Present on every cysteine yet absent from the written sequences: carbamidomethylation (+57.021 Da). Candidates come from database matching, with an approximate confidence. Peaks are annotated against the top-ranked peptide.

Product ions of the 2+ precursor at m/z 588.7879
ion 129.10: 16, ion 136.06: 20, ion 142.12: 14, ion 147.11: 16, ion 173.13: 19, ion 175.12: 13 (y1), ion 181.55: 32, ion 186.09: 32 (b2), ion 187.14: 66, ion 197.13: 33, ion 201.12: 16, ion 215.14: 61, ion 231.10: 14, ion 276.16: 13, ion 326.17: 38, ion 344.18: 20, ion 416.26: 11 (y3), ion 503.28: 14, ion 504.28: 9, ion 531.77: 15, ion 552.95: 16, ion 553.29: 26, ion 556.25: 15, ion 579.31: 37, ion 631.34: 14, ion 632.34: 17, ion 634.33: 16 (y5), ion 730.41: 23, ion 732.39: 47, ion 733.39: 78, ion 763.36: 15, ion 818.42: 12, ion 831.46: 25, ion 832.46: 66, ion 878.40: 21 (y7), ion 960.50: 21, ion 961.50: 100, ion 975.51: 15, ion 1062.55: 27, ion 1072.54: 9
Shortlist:
  ANIDEAM[+15.9949]LQR [0.90]
Modifications: oxidation on M7
Termini: one end was not made by the enzyme

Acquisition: The biological material was derived from Mus musculus. Conditions of this sample: strain: immortalized bone-marrow-derived macrophages (iBMDM); material: cells; genotype: wild type; treatment: Pam3CSK4 priming then transfected Kdo2-lipid A (double stimulation); time: 6 h priming then 24 h transfection. The proteins had been digested by trypsin. Instrument: LTQ Orbitrap Elite; fragmentation: HCD.